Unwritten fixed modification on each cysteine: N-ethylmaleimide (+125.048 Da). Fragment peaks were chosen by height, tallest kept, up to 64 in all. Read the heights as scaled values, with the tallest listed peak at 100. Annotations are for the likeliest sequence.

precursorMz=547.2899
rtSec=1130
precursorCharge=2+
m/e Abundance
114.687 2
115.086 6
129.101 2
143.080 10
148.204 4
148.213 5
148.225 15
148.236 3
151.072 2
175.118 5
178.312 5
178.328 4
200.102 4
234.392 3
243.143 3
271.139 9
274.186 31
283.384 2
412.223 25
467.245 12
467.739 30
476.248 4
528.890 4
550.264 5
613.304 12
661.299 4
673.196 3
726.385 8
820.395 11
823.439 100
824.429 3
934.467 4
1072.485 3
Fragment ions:
175.118,y1
274.186,y2
613.304,y5
726.385,y6
823.439,y7
412.223,y7(2+)
476.248,y8(2+)
143.080,b2
271.139,b3
820.395,b8
934.467,y8-NH3
467.245,y8-H2O(2+)
467.739,y8-NH3(2+)
115.086,a2
243.143,a3
200.102,int. AQ
550.264,int. PLSHD
Top hit: AAQPLSHDVR
How sure: 99%
Molecular formula: C46H76N16O15
Error: -2.2 ppm
Explained intensity: 81%
Cleavages seen: 6 of 9
Observed mass: 1092.565 Da
Order not shown by the fragments: S6-D8

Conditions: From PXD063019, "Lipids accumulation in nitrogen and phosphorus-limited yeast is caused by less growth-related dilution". The study covers Yarrowia lipolytica and Rhodotorula toruloides. The sample: strain: IFO0880; material: cells; method: label-free data-dependent acquisition, Orbitrap Fusion Lumos. The peptides result from digestion with trypsin. These are HCD spectra.